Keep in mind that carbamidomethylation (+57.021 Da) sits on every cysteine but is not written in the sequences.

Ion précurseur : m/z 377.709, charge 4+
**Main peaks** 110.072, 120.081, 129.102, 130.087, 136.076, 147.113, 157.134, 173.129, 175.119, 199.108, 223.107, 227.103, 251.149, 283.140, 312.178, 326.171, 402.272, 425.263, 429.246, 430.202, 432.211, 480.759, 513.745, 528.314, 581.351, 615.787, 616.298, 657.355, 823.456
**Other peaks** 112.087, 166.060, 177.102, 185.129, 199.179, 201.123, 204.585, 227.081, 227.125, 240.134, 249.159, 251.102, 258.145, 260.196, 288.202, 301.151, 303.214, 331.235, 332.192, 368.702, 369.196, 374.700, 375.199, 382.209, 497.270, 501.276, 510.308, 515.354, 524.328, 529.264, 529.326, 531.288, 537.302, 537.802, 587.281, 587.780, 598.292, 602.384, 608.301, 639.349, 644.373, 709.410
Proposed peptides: {"ALSYLHNQGVIHR": "99%"}
Share of listed intensity explained: 23%
Backbone bonds with an ion: 10 of 12
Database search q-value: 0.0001
Neutral mass: 1506.807 Da
Order not shown by the fragments: A1-L2, S3-Y4
Fragment ions:
175.119: y1
312.178: y2
425.263: y3
524.328: y4
581.351: y5
709.410: y6
823.456: y7
480.759: y8^2
537.302: y9^2
185.129: b2
157.134: a2
110.072: immonium H
112.087: immonium R-NH3
136.076: immonium Y

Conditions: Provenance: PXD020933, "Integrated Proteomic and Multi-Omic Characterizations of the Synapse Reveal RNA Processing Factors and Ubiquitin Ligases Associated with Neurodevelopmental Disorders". Species in the dataset: Homo sapiens and Mus musculus. Sample details: material: fetal cortex; time: third trimester; extract: postsynaptic density fraction. The digestion used trypsin. Fragmentation: HCD; instrument: Q Exactive.